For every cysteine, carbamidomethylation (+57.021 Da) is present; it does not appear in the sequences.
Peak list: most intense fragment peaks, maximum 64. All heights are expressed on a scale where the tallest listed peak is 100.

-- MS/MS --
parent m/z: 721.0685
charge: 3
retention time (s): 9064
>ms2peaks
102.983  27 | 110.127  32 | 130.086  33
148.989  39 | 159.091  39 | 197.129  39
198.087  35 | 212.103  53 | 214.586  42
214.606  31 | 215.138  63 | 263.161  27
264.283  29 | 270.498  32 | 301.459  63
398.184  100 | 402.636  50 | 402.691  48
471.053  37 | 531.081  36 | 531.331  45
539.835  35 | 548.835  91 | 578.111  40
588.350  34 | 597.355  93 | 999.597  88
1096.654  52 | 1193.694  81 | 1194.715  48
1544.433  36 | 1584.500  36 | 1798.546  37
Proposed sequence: EISQPNWIPPPEVTLVLTK
Certainty: 0.60
Alternative assignments: something unlisted 0.40
Assigned peaks: y9 = 999.597 | y10 = 1096.654 | y10^2 = 548.835 | y11 = 1193.694 | y11^2 = 597.355 | y1-NH3 = 130.086 | y10-H2O^2 = 539.835 | y11-H2O^2 = 588.350 | a2 = 215.138 | imm. W = 159.091

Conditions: Species sampled: Sus scrofa domesticus. Proteins were proteolysed with trypsin. Precursors were fragmented using HCD; instrument: Q Exactive HF.